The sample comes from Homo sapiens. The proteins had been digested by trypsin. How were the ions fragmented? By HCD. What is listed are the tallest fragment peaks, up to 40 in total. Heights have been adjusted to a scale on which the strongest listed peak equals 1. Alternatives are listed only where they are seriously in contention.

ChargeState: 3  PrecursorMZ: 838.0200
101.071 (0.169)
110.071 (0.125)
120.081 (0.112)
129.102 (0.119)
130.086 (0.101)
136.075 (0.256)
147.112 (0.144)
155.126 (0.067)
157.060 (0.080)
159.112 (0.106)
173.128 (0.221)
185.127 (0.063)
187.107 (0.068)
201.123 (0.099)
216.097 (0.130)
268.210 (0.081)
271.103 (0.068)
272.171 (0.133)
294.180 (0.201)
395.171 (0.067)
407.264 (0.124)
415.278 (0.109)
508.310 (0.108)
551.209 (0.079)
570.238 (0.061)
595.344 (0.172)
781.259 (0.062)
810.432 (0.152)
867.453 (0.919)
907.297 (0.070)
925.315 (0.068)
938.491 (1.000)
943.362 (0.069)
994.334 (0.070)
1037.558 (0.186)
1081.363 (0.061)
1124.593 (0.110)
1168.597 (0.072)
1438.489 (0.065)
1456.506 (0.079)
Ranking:
1. YSQGDDDGSSSSGGSSVAGSQSTLFK picked at isotope +1 (very likely)
Intensity explained: 77%
Bonds covered: 13 of 25
Source protein: SUN domain-containing protein 2 (SUN2, Q9UH99)
Location: 11-36
Species: Homo sapiens
Observed mass: 2511.038 Da (M+1 peak)
Stretches of unproven order: Y1-D5, G8-S9, S10-S15, S20-Q21
Explained peaks: 101.071 (imm. Q), 120.081 (imm. F), 129.102 (y1-H2O), 130.086 (y1-NH3), 136.075 (imm. Y), 147.112 (y1), 159.112 (int. SV-CO), 187.107 (int. SV), 216.097 (int. SQ), 294.180 (y2), 407.264 (y3), 508.310 (y4), 551.209 (b5), 595.344 (y5), 781.259 (b7), 810.432 (y7), 867.453 (y8), 907.297 (b9-H2O), 925.315 (b9), 938.491 (y9), 994.334 (b10-H2O), 1037.558 (y10), 1081.363 (b11-H2O), 1124.593 (y11), 1456.506 (b16-H2O)